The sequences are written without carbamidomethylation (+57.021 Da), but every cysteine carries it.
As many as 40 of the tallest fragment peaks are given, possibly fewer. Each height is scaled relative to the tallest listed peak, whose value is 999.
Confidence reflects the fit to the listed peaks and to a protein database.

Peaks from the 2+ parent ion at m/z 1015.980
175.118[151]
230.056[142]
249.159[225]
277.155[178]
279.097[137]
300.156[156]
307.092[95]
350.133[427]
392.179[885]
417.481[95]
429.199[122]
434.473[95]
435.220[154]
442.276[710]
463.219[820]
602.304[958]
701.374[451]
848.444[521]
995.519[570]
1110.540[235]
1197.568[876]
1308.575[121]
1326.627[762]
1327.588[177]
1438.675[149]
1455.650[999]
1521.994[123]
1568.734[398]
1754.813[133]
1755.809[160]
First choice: IYDAIEESDFFVCPVAR - 99%
Modifications: only the fixed ones; Chemical formula: C92H135N21O29S; Explained intensity: 91%; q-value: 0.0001; Protein match: phosphoserine transaminase (TGGT1_218780, S7V1C2); Protein positions: 340-356; Species: Toxoplasma gondii; Order taken from the database: I1-Y2, P14-A16
Marked peaks: 175.118 y1, 249.159 a2, 277.155 b2, 279.097 YD internal, 300.156 DAI internal, 350.133 YDA internal, 392.179 b3, 429.199 DAIE internal, 435.220 a4, 442.276 y4, 463.219 b4, 602.304 y5, 701.374 y6, 848.444 y7, 995.519 y8, 1110.540 y9, 1197.568 y10, 1326.627 y11, 1455.650 y12, 1568.734 y13, 1754.813 y15, 1755.809 y15 isotope

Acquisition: Organism of origin: Toxoplasma gondii GT1. The protein sample was treated with trypsin for digestion. The instrument in this experiment was Q Exactive Plus.